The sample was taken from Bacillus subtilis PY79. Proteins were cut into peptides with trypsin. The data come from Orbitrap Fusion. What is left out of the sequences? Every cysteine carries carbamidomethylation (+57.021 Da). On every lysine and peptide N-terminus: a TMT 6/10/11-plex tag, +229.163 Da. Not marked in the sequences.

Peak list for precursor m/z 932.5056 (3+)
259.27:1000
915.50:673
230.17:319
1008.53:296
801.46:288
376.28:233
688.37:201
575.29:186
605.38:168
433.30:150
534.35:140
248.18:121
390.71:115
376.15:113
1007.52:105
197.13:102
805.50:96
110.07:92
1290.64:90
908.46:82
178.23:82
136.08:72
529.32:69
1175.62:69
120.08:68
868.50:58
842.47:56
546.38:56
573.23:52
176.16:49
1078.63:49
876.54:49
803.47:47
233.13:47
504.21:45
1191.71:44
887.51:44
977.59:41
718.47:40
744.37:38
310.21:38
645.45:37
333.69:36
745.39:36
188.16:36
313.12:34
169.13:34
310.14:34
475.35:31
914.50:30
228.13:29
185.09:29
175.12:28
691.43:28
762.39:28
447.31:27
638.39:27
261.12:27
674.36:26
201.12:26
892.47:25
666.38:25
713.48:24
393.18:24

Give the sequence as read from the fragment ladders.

The precursor ion at m/z 932.5056 carries charge 3+, so its neutral mass is 2794.495 Da.

From the C-terminus, the y series, with water plus one proton (19.018) as its origin:
y1 376.28: +357.26 = K(+229.16)
y2 433.30: +57.02 = G
y3 534.35: +101.05 = T
y4 605.38: +71.03 = A
y5 718.47: +113.09 = L/I
y6 805.50: +87.03 = S
y7 876.54: +71.04 = A
y8 977.59: +101.05 = T
y9 1078.63: +101.04 = T
y10 1191.71: +113.08 = L/I
How far from the last y ion to MH+? 1603.79 = a gap (residues unknown)

The b ions, taken from the N-terminus, build up from a proton (1.007):
b ion 575.29: +574.28 = a gap (residues unknown)
b ion 688.37: +113.08 = L/I
b ion 801.46: +113.09 = L/I
b ion 915.50: +114.04 = N
b ion 1175.62: +260.12 = a gap, perhaps L/I + M(+15.99), or P + Y
b ion 1290.64: +115.02 = D

Given the precursor mass, the b ion at 1290.64 and the y ion at 1191.71 break bonds that are 314.16 apart: a gap (residues unknown)

The steps fix {574.28}LLN{260.12}D{314.16}LTTASLATGK, where a mass stands for residues that they leave open. Each L may be isoleucine.

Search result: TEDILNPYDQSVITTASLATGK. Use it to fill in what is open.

574.28: [TMT6plex]-TED, 574.280 by calculation
260.12: PY, 260.116 by calculation
314.16: QSV, 314.159 by calculation
The whole peptide comes to 2794.501 Da, against 2794.495 measured.

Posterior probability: 0.99
Peaks accounted for: 136.08 [imm(Y)], 201.12 [int SL], 228.13 [int LN], 230.17 [cleaved tag], 233.13 [int PY-CO], 261.12 [int PY], 376.15 [int PYD], 376.28 [y1], 433.30 [y2], 504.21 [int PYDQ], 534.35 [y3], 575.29 [b3], 605.38 [y4], 688.37 [b4], 718.47 [y5], 801.46 [b5], 805.50 [y6], 876.54 [y7], 887.51 [a6], 915.50 [b6], 977.59 [y8], 1078.63 [y9], 1175.62 [b8], 1191.71 [y10], 1290.64 [b9]